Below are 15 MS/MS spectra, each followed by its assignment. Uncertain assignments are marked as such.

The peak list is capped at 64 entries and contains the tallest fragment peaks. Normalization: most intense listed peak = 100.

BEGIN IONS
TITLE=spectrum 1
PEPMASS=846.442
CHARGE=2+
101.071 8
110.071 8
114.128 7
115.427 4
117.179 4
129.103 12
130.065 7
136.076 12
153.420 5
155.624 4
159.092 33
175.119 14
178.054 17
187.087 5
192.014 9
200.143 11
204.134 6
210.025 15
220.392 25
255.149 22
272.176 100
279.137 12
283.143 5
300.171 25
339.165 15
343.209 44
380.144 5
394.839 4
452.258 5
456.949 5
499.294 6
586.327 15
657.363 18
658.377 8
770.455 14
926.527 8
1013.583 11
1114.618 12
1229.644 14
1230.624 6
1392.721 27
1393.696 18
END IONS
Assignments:
175.119: y1 +R
343.209: y3 +PA
499.294: y5 +GV
586.327: y6 +S
657.363: y7 +A
770.455: y8 +L
926.527: y9 +K[Formyl]
1013.583: y10 +S
1114.618: y11 +T
1229.644: y12 +D
1392.721: y13 +Y
300.171: b2 +WI
272.176: a2
380.144: int YDT
136.076: imm Y
159.092: imm W
Peptide call: WIYDTSK[Formyl]LASGVPAR [probable]
Explained intensity: 59%

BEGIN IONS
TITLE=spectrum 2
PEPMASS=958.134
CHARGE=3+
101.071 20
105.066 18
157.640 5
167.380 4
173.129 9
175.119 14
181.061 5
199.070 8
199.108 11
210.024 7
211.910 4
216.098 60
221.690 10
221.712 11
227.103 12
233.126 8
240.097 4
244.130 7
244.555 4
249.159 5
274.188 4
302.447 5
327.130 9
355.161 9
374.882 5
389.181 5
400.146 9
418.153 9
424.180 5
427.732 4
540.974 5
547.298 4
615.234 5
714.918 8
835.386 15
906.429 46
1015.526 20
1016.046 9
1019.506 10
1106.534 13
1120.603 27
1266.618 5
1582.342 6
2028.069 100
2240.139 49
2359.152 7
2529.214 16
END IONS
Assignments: no assignments
Peptide call: unidentified

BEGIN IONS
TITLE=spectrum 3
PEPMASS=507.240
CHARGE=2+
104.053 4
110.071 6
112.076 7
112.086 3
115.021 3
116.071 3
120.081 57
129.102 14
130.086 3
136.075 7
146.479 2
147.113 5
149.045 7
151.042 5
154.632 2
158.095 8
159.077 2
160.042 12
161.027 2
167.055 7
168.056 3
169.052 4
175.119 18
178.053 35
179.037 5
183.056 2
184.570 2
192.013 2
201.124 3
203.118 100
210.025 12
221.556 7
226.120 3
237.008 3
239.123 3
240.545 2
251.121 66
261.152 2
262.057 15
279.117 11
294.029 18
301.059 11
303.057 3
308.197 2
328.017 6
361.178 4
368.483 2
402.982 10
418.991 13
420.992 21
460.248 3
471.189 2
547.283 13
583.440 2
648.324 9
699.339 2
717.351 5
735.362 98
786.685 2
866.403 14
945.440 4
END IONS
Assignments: no assignments
Peptide call: unassigned

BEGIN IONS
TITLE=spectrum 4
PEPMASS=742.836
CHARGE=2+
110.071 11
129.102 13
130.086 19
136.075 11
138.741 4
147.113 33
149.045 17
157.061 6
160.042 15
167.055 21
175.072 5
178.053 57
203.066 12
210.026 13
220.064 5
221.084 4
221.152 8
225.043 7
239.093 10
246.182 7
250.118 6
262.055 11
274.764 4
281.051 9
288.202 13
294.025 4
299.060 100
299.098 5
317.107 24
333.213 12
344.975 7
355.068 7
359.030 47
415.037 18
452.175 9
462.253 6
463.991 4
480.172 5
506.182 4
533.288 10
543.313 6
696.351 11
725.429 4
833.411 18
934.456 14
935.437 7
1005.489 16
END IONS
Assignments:
147.113: y1 +K
246.182: y2 +V
333.213: y3 +S
462.253: y4 +E
533.288: y5 +A
696.351: y6 +Y
833.411: y7 +H
934.456: y8 +T
1005.489: y9 +A
203.066: b2 +SN[Deamidated]
317.107: b3 +N
480.172: b4 +Y
129.102: y1-H2O
130.086: y1-NH3
299.098: b3-H2O
175.072: a2
452.175: a4
110.071: imm H
136.075: imm Y
Peptide call: SN[Deamidated]NYATHYAESVK [probable]
Explained intensity: 37%

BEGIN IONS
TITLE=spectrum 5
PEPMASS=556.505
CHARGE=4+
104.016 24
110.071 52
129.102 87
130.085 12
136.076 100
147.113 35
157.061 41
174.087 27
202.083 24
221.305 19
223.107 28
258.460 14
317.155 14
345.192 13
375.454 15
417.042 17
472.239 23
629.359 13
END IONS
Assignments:
147.113: y1 +K
317.155: y5++
129.102: b2++ +KK
130.085: y1-NH3
Peptide call: KKEGSNDELSENEEDLEEK via the M+1 peak [uncertain]

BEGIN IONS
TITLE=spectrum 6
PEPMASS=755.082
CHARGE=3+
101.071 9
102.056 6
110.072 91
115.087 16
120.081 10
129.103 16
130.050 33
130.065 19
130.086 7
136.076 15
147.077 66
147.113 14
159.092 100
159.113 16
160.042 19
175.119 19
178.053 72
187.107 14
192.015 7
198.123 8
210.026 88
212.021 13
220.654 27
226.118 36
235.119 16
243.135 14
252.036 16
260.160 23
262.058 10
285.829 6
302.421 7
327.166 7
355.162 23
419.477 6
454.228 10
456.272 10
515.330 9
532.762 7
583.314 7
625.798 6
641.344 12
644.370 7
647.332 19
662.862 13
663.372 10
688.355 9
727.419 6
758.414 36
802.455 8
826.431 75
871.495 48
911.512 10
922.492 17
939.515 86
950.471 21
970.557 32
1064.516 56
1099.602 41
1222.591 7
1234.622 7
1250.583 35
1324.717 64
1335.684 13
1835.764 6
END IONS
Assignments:
175.119: y1 +R
515.330: y4 +NLL
644.370: y5 +E
758.414: y6 +N
871.495: y7 +L
970.557: y8 +V
1099.602: y9 +E
1324.717: y11 +PQ
662.862: y11++
235.119: b2 +HP
641.344: b5 +IK[Formyl]H
826.431: b7 +QG
939.515: b8 +L
647.332: b11++ +PQE
922.492: b8-NH3
688.355: b12-NH3++
911.512: a8
355.162: int PQE
454.228: int PQEV
101.071: imm Q
102.056: imm E
110.072: imm H
Peptide call: HPIK[Formyl]HQGLPQEVLNENLLR [probable]
Explained intensity: 43%

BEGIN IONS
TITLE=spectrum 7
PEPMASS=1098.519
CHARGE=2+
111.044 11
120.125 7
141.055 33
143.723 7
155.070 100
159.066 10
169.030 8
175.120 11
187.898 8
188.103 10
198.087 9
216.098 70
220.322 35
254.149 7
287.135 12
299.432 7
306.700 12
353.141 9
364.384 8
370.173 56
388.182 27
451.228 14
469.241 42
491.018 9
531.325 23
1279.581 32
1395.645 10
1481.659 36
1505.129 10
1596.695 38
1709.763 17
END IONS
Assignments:
175.120: y1 +R
531.325: y4 +SK[Formyl]L
1481.659: y12
1596.695: y13 +D
1709.763: y14 +L
216.098: b2 +NT
287.135: b3 +A
388.182: b4 +T
198.087: b2-H2O
370.173: b4-H2O
469.241: b5-H2O
188.103: a2
Peptide call: NTATVLDSDGSYFMYSK[Formyl]LR [outside chance]

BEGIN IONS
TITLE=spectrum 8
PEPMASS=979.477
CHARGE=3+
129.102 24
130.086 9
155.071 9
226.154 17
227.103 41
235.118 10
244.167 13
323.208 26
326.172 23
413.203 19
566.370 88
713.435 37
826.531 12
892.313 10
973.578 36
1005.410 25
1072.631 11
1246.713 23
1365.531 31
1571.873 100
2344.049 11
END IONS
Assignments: no assignments
Peptide call: unassigned

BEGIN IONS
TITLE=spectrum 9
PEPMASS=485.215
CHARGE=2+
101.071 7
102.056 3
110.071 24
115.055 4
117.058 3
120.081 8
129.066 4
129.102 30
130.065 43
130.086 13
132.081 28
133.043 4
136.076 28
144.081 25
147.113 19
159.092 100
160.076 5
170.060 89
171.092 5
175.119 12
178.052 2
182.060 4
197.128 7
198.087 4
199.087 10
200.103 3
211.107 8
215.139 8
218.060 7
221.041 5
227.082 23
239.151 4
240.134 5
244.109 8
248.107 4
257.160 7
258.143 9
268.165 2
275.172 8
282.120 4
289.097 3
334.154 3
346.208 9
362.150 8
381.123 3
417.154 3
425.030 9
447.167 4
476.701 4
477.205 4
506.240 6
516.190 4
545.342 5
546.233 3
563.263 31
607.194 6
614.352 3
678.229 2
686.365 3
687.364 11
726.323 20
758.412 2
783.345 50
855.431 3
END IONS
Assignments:
147.113: y1 +K
275.172: y2 +Q
346.208: y3 +A
506.240: y4 +C[Carbamidomethyl]
563.263: y5 +G
726.323: y6 +Y
783.345: y7 +G
244.109: b2 +WG
129.102: y1-H2O
130.086: y1-NH3
257.160: y2-H2O
258.143: y2-NH3
546.233: y5-NH3
476.701: prec-NH3++
289.097: int GC[Carbamidomethyl]A
381.123: int YGC[Carbamidomethyl]
417.154: int GC[Carbamidomethyl]AQ
101.071: imm Q
133.043: imm C(cam)
136.076: imm Y
159.092: imm W
477.205: prec-NH3++ isotope
Peptide call: WGYGC[Carbamidomethyl]AQK [secure]
Explained intensity: 47% | Specificity: one end was not made by the enzyme

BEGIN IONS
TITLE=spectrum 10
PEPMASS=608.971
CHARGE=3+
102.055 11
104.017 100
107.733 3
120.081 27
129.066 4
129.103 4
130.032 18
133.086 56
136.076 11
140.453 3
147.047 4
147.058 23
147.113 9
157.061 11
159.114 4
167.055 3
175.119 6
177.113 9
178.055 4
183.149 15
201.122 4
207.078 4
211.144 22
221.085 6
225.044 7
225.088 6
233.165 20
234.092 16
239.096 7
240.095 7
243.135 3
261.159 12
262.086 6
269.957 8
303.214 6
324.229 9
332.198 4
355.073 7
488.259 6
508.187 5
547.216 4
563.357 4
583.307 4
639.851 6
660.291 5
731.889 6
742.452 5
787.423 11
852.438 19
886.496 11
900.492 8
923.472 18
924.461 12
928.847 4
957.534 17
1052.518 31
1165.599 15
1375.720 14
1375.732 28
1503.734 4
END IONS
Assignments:
147.113: y1 +K
303.214: y2 +R
563.357: y4 +FL
852.438: y6 +C[Carbamidomethyl]E
923.472: y7 +A
1052.518: y8 +E
1165.599: y9 +L
583.307: y9++
639.851: y10++ +L
1375.732: y11 +P
731.889: y12++ +S
488.259: y12+++
262.086: b2 +C[Propionamide]S
547.216: b5 +TSP
660.291: b6 +L
129.103: y1-H2O
147.058: a1
234.092: a2
324.229: int PLL
508.187: int AC[Carbamidomethyl]EF
102.055: imm E
120.081: imm F
Peptide call: C[Propionamide]STSPLLEAC[Carbamidomethyl]EFLRK [favoured]

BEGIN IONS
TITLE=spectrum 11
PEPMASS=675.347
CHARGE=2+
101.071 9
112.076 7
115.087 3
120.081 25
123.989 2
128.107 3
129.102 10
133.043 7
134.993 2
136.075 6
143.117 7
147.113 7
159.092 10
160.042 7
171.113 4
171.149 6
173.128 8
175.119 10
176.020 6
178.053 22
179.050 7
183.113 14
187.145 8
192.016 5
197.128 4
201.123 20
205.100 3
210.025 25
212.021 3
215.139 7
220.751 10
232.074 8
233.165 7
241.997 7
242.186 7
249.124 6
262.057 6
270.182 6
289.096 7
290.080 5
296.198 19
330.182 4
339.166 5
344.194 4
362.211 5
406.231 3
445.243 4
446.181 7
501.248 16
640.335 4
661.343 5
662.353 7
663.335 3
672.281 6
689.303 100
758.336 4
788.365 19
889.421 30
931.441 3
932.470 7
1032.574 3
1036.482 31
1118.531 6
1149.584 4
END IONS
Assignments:
175.119: y1 +R
689.303: y5
788.365: y6 +V
889.421: y7 +T
1036.482: y8 +F
1149.584: y9 +I
201.123: b2 +VT
672.281: y5-NH3
183.113: b2-H2O
296.198: b3-H2O
173.128: a2
187.145: int TI-CO
197.128: int VP
215.139: int TI
249.124: int FT
445.243: int FTVP
120.081: imm F
133.043: imm C(cam)
Peptide call: VTIFTVPE[Methyl]NC[Carbamidomethyl]R [favoured]

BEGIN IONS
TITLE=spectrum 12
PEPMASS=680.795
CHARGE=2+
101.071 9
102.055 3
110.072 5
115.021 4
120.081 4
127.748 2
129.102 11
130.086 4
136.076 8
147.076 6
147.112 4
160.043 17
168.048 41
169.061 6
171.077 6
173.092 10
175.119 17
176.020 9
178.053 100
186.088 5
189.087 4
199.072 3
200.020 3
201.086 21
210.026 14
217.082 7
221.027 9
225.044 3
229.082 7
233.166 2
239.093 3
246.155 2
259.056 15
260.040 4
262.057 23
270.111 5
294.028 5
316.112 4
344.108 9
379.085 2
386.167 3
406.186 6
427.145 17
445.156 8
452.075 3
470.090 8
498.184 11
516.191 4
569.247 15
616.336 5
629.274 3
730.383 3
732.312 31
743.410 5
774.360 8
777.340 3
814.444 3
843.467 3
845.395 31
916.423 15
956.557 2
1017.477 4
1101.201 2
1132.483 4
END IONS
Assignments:
175.119: y1 +R
246.155: y2 +A
406.186: y3 +C[Carbamidomethyl]
569.247: y4 +Y
732.312: y5 +Y
845.395: y6 +I
916.423: y7 +A
1017.477: y8 +T
229.082: b2 +[Formyl]-AE
344.108: b3 +D
445.156: b4 +T
516.191: b5 +A
629.274: b6 +I
427.145: b4-H2O
498.184: b5-H2O
201.086: a2
316.112: a3
102.055: imm E
136.076: imm Y
Peptide call: [Formyl]-AEDTAIYYC[Carbamidomethyl]AR [probable]
Explained intensity: 36%

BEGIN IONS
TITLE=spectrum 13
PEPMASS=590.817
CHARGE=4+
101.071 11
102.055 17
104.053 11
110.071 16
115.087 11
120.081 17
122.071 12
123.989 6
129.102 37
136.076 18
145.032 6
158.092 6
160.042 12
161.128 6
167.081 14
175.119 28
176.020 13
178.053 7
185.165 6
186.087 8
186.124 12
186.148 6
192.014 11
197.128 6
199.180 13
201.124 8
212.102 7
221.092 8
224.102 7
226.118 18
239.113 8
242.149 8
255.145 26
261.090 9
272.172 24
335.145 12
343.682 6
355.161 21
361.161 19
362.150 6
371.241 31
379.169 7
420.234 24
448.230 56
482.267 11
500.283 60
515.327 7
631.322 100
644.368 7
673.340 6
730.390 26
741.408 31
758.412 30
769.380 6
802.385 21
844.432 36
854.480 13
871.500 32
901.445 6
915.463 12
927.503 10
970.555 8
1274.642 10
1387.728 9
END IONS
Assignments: no assignments
Peptide call: not identified

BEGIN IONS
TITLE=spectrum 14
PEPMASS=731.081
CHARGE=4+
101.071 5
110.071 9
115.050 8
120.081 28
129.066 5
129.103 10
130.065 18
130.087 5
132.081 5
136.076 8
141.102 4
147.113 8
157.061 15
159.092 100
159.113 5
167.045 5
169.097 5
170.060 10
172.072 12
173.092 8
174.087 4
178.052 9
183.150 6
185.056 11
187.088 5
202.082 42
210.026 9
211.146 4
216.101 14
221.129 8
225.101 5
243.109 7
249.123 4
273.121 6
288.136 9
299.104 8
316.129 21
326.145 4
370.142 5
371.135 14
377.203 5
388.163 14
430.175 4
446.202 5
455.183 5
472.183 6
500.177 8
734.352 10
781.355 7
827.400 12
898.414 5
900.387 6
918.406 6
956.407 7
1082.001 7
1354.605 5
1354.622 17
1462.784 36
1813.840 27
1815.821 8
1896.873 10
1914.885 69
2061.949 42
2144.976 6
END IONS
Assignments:
147.113: y1 +K
377.203: y3 +TE
781.355: y6 +NH[Oxidation]H
918.406: y7 +H
1354.622: y11
734.352: y12++ +L
827.400: y14++ +SV
1813.840: y15 +C[Carbamidomethyl]
1914.885: y16 +T
2061.949: y17 +F
1082.001: y18++ +T
202.082: b2 +SN
388.163: b3 +W
129.103: y1-H2O
130.087: y1-NH3
249.123: y4-NH3++
898.414: y15-H2O++
1896.873: y16-H2O
2144.976: y18-H2O
185.056: b2-NH3
371.135: b3-NH3
500.177: b4-NH3
174.087: a2
101.071: int AG-CO
129.066: int AG
172.072: int GN
243.109: int AGN
273.121: int GNT
288.136: int WE-CO
316.129: int WE
110.071: imm H
120.081: imm F
159.092: imm W
Peptide call: SNWEAGNTFTC[Carbamidomethyl]SVLHEGLHNH[Oxidation]HTEK [outside chance] / SNWEAGNTFTC[Carbamidomethyl]SVLHEGLHNHH[Oxidation]TEK [outside chance]
These differ only in where the modification sits.

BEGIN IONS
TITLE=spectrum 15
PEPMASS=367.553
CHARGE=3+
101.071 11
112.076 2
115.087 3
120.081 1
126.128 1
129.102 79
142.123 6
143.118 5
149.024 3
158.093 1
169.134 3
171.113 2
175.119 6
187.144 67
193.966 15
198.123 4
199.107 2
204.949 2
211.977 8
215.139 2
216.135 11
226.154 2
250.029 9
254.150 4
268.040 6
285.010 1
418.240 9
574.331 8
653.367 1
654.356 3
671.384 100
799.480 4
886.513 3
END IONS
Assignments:
175.119: y1 +R
418.240: y4 +GSV
574.331: y5 +K[Formyl]
671.384: y6 +P
799.480: y7 +K
886.513: y8 +S
215.139: b2 +TI
158.093: y1-NH3
654.356: y6-NH3
187.144: a2
198.123: int SK-H2O
216.135: int SK
226.154: int KP
254.150: int PK[Formyl]
Peptide call: TISKPK[Formyl]GSVR [probable]
Explained intensity: 58%

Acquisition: Sample origin: Homo sapiens. The study asks which proteins interact with the inner dynein arm light intermediate chain DNALI1 in human sperm, to explain its role in sperm motility and asthenospermia. DNALI1 was immunoprecipitated from sperm of fertile men and compared with IgG control pull-downs, in triplicate. Sperm lysed in RIPA buffer, immunoprecipitated with anti-DNALI1 or IgG on protein A/G beads, separated by SDS-PAGE, silver stained, in-gel trypsin digested; nanoLC C18 95-min gradient, Orbitrap HCD DDA. The digest was prepared with trypsin. The instrument was Orbitrap Fusion. Multiply charged fragments may be listed at their singly charged m/z, since the data were charge-deconvoluted.